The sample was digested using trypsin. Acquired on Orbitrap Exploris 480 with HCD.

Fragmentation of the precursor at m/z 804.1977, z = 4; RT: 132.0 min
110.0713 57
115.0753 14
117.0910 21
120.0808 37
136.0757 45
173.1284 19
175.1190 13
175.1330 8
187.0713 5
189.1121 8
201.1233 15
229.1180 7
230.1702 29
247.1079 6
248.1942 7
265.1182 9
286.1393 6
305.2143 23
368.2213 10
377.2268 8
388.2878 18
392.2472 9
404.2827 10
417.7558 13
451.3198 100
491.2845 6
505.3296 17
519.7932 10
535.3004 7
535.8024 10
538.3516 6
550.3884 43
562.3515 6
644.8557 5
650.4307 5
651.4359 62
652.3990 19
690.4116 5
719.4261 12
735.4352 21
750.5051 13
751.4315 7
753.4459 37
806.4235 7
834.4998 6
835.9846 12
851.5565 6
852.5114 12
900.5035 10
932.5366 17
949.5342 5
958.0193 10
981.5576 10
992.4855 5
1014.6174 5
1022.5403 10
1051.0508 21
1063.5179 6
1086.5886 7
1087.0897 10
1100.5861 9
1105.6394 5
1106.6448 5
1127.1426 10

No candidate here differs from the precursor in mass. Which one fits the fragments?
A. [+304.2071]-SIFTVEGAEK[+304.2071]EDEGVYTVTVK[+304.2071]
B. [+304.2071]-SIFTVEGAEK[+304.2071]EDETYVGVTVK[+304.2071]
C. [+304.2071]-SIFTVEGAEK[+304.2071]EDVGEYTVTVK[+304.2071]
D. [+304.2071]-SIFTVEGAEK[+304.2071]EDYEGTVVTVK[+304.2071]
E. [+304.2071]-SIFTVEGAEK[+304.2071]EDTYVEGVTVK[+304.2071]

Final answer: A, [+304.2071]-SIFTVEGAEK[+304.2071]EDEGVYTVTVK[+304.2071]. Match counts for b and y ions: 18 for A, 14 for B, 16 for C, 13 for D and 13 for E.

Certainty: very strong
Marked peaks:
451.3198,y1
651.4359,y3
136.0757,immonium Y
550.3884,y2
120.0808,immonium F
753.4459,b4
305.2143,whole tag
735.4352,b4-H2O
1051.0508,b14^2
173.1284,TV-CO internal
652.3990,b3
505.3296,b2
201.1233,TV internal
750.5051,y4
835.9846,b10^2
852.5114,b5
958.0193,b12^2
1022.5403,b13^2
900.5035,b11^2
981.5576,b6
392.2472,b1
1100.5861,b15^2
265.1182,YT internal
806.4235,EK[+304.2071]ED internal
229.1180,VE internal
247.1079,YT-H2O internal
851.5565,y5
834.4998,b5-H2O
562.3515,EK[+304.2071] internal
286.1393,VEG internal
1014.6174,y6
690.4116,GAEK[+304.2071] internal
187.0713,EG internal